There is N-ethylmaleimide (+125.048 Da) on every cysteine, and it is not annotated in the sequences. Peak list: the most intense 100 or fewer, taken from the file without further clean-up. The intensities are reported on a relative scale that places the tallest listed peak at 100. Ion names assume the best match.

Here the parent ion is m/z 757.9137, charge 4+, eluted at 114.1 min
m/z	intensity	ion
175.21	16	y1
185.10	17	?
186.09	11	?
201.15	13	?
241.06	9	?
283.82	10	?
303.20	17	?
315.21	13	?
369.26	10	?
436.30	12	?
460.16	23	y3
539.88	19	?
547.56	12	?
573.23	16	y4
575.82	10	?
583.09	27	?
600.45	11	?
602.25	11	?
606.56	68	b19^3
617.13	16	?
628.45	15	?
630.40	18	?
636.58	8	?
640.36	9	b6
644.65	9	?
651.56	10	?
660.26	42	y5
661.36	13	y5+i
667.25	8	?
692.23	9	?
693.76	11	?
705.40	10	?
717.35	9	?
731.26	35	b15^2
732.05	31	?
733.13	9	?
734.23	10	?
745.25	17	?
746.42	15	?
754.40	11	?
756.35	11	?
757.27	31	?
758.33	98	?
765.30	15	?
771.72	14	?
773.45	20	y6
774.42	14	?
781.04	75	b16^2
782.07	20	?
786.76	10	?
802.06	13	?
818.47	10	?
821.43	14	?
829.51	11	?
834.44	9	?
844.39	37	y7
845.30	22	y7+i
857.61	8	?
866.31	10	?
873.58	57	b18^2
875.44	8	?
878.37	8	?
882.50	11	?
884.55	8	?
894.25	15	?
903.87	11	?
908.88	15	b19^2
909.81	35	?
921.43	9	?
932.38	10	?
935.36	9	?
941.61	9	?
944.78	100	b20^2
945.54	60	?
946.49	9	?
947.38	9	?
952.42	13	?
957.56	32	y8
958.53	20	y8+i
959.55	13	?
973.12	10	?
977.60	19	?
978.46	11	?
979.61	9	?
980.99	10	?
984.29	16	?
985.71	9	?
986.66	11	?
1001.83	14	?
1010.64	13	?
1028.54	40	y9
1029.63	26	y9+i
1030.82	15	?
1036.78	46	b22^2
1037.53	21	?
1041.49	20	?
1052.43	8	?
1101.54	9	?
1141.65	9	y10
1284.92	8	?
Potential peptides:
#1 VRPGETLLIHSGSGGVGQAAIAIALSLGCR: near certain
Formula: C131H222N40O40S
Calculated monoisotopic mass: 3027.6288 Da
Error: -1.0 ppm
Bond coverage: 14 of 29
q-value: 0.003
Organism: Homo sapiens
Observed mass: 3027.626 Da
Residues the ladder does not order: V1-T6, L7-G15, G17-Q18, G28-C29

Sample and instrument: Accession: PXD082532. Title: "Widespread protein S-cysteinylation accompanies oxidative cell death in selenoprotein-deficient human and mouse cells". Species in the dataset: Homo sapiens and Mus musculus. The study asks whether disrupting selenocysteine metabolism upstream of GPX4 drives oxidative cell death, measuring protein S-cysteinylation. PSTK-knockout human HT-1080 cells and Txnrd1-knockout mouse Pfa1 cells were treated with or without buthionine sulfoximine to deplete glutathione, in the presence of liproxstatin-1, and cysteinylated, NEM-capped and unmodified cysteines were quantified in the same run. Recorded for this sample: extract: in-gel tryptic digest. For digestion, trypsin was used. Acquired on Orbitrap Fusion Lumos with HCD. Fragment m/z values are accurate only to about 0.5.